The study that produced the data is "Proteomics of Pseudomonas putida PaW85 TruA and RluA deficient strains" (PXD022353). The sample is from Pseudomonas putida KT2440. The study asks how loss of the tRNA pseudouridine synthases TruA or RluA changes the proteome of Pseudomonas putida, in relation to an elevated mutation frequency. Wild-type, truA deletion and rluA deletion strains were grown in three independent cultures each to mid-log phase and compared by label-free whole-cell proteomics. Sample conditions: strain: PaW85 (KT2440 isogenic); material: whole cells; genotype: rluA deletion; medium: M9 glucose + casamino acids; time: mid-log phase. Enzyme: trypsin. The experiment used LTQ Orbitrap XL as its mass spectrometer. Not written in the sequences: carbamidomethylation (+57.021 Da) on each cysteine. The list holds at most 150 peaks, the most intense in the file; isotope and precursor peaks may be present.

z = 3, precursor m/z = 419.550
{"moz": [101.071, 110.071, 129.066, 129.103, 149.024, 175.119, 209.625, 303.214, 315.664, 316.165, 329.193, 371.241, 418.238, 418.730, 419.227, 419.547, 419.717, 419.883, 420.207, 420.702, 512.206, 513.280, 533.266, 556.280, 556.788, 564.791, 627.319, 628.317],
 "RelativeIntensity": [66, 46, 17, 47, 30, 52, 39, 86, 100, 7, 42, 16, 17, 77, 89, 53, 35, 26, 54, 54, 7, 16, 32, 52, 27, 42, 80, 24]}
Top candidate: GAIRDNPDDKR - 99%
Share of listed intensity explained: 56%
Backbone bonds with an ion: 7 of 10
Measured neutral mass: 1255.628 Da
Peak labels: a2 at 101.071; b2 at 129.066; y1 at 175.119; y3++ at 209.625; y2 at 303.214; y5++ at 315.664; y5++ iso1 at 316.165; precursor+++ at 419.547; precursor+++ iso1 at 419.883; b5 at 513.280; y4 at 533.266; y9-NH3++ at 556.280; y9++ at 564.791; b6 at 627.319; b6 iso1 at 628.317